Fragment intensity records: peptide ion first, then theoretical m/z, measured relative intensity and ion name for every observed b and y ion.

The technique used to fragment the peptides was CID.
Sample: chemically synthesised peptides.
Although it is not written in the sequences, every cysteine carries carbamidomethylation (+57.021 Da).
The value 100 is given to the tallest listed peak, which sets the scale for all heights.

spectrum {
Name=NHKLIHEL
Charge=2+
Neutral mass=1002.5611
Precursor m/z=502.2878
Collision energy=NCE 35
m/z (Th)	I %	assignment
252.1091	28	b2
261.1445	3	y2
312.6894	5	y5²⁺
372.2192	10	b6²⁺
380.2041	11	b3
398.2034	19	y3
436.7405	66	b7²⁺
445.2664	43	y7²⁺
493.2881	100	b4
511.2875	5	y4
606.3722	13	b5
624.3715	15	y5
743.4311	18	b6
752.4665	40	y6
}

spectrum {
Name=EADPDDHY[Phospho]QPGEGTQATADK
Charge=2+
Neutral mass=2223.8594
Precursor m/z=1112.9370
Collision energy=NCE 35
m/z (Th)	I %	assignment
434.2245	3	y4
505.2617	1	y5
633.3203	2	y6
791.3893	18	y8
791.8303	3	y14²⁺
849.3438	12	y15²⁺
896.3283	1	b16²⁺
906.8572	3	y16²⁺
920.4319	2	y9
955.3836	100	y17²⁺
977.4534	2	y10
1012.8971	9	y18²⁺
1023.3091	3	b8
1039.8842	2	b19²⁺
1048.4156	9	y19²⁺
1074.5062	30	y11
1151.3677	6	b9
1202.5648	5	y12
1434.4845	2	b12
1445.5945	4	y13
1582.6533	2	y14
1697.6803	2	y15
1791.6494	1	b16
}

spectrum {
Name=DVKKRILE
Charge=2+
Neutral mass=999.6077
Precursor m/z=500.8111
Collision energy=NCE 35
m/z (Th)	I %	assignment
215.1026	2	b2
261.1445	2	y2
329.7159	1	y5²⁺
343.1976	1	b3
370.7425	1	b6²⁺
374.2286	2	y3
393.7634	54	y6²⁺
427.2845	55	b7²⁺
443.2976	100	y7²⁺
471.2926	2	b4
530.3297	11	y4
627.3937	2	b5
658.4246	31	y5
740.4777	3	b6
786.5196	10	y6
853.5618	2	b7
}

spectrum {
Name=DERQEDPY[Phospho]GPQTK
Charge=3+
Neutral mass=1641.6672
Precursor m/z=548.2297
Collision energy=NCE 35
m/z (Th)	I %	assignment
245.0768	2	b2
387.1566	12	b6²⁺
435.6830	100	b7²⁺
473.2718	1	y4
493.2050	9	y8²⁺
529.2365	3	b4
530.2933	7	y5
557.1979	1	b8²⁺
557.7263	1	y9²⁺
585.7086	2	b9²⁺
658.2791	5	b5
698.2643	1	b11²⁺
699.8061	4	y11²⁺
773.3229	34	y6
870.3757	9	y7
}

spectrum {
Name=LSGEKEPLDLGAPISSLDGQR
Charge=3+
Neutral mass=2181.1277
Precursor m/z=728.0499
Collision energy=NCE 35
m/z (Th)	I %	assignment
360.1990	9	y3
475.2259	14	y4
485.2480	3	b9²⁺
486.7591	100	y9²⁺
515.2824	1	b5
522.2776	9	y10²⁺
541.7900	8	b10²⁺
550.7884	5	y11²⁺
570.3008	29	b11²⁺
588.3100	12	y5
605.8193	55	b12²⁺
607.3304	9	y12²⁺
644.3250	6	b6
654.3457	9	b13²⁺
664.8439	2	y13²⁺
675.3420	21	y6
710.8878	16	b14²⁺
741.3777	2	b7
754.4037	16	b15²⁺
762.3741	38	y7
769.9123	3	y15²⁺
797.9198	7	b16²⁺
854.4618	19	b8
875.4581	7	y8
911.9753	13	b18²⁺
940.4860	3	b19²⁺
969.4888	7	b9
972.5109	93	y9
991.5131	4	y19²⁺
1004.5153	7	b20²⁺
1043.5480	3	y10
1082.5729	6	b10
1100.5695	6	y11
1139.5942	5	b11
1210.6313	56	b12
1213.6536	2	y12
}

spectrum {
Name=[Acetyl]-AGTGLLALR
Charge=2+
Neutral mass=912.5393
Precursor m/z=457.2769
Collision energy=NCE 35
m/z (Th)	I %	assignment
171.0764	2	b2
175.1190	18	y1
272.1241	23	b3
288.2030	58	y2
293.2078	2	y5²⁺
321.7185	4	y6²⁺
329.1456	16	b4
359.2401	62	y3
372.2423	25	y7²⁺
400.7531	43	y8²⁺
442.2296	66	b5
472.3242	64	y4
555.3137	67	b6
585.4083	26	y5
626.3508	100	b7
642.4297	50	y6
739.4349	28	b8
743.4774	2	y7
800.4988	5	y8
}

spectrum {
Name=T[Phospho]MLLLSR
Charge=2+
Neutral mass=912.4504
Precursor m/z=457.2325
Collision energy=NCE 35
m/z (Th)	I %	assignment
175.1190	8	y1
244.6632	3	y4²⁺
262.1510	37	y2
313.0618	13	b2
366.7255	4	y6²⁺
375.2350	51	y3
426.1458	68	b3
488.3191	78	y4
539.2299	34	b4
601.4032	34	y5
652.3140	100	b5
732.4437	7	y6
739.3460	3	b6
}

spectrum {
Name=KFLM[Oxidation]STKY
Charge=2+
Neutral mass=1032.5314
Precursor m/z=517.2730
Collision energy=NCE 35
m/z (Th)	I %	assignment
182.0812	39	y1
276.1707	13	b2
310.1761	18	y2
362.6885	5	b6²⁺
379.6913	5	y6²⁺
389.2547	21	b3
411.2238	11	y3
426.7360	26	b7²⁺
453.2255	8	y7²⁺
498.2558	24	y4
536.2901	21	b4
623.3221	13	b5
645.2913	24	y5
724.3698	100	b6
758.3753	47	y6
852.4648	74	b7
905.4437	92	y7
}

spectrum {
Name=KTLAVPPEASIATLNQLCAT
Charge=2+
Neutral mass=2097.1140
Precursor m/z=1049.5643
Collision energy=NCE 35
m/z (Th)	I %	assignment
351.1333	2	y3
414.2711	2	b4
464.2173	2	y4
513.3395	53	b5
592.2759	2	y5
610.3923	1	b6
706.3188	5	y6
707.4450	2	b7
817.9592	2	b16²⁺
819.4029	3	y7
836.4876	5	b8
874.5013	4	b17²⁺
907.5247	8	b9
920.4506	7	y8
954.5166	6	b18²⁺
990.0352	8	b19²⁺
991.4877	9	y9
994.5568	7	b10
1104.5718	3	y10
1107.6409	14	b11
1178.6780	16	b12
1191.6038	4	y11
1262.6409	3	y12
1279.7256	7	b13
1392.8097	21	b14
1488.7363	3	y14
1506.8527	5	b15
1585.7891	100	y15
1634.9113	6	b16
1684.8574	4	y16
1747.9952	9	b17
1755.8945	1	y17
}

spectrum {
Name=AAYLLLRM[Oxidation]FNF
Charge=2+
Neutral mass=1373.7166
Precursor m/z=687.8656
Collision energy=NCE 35
m/z (Th)	I %	assignment
280.1292	17	y2
306.1448	7	b3
419.2289	13	b4
427.1976	7	y3
474.7704	16	b8²⁺
532.3130	30	b5
535.2968	4	y8²⁺
548.3046	28	b9²⁺
574.2330	41	y4
605.3260	100	b10²⁺
616.8284	14	y9²⁺
645.3970	41	b6
652.3470	3	y10²⁺
730.3341	41	y5
801.4981	38	b7
843.4182	32	y6
948.5335	30	b8
956.5023	16	y7
1069.5863	6	y8
1095.6019	61	b9
1209.6449	6	b10
}